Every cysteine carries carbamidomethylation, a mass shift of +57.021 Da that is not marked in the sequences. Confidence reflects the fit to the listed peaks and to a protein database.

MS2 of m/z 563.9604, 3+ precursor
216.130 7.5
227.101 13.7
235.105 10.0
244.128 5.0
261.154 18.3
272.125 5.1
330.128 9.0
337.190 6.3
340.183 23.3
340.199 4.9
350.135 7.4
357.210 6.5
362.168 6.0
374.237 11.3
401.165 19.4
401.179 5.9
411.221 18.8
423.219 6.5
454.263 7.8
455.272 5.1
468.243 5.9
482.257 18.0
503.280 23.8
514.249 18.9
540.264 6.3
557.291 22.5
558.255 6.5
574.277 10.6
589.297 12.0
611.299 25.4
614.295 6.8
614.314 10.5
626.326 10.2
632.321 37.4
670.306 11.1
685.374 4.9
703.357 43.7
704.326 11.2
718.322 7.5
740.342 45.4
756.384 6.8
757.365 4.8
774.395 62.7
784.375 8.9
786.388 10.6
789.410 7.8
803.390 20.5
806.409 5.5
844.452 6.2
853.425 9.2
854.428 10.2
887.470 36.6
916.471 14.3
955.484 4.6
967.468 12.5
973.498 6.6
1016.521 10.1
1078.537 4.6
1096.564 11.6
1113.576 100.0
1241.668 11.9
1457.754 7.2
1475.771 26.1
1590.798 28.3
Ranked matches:
1. VDFSKPEIAAEEINK, 99%
PTMs: none
Formula: C75H120N18O26
Precursor error: -1.6 ppm
Share of listed intensity explained: 69%
Order taken from the database: N14-K15
Peak identities:
261.154	y2
374.237	y3
503.280	y4
632.321	y5
703.357	y6
774.395	y7
887.470	y8
1016.521	y9
1113.576	y10
557.291	y10++
1241.668	y11
1475.771	y13
1590.798	y14
362.168	b3
803.390	b7
916.471	b8
244.128	y2-NH3
357.210	y3-NH3
614.314	y5-H2O
756.384	y7-H2O
757.365	y7-NH3
1457.754	y13-H2O
227.101	internal PE
235.105	internal FS
272.125	internal AAE
330.128	internal AEE
340.183	internal PEI
350.135	internal DFS
401.165	internal AAEE
411.221	internal PEIA
482.257	internal PEIAA
611.299	internal PEIAAE

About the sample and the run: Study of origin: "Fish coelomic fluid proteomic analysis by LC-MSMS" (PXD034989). Protein cleavage by trypsin. The experiment used timsTOF Pro as its mass spectrometer.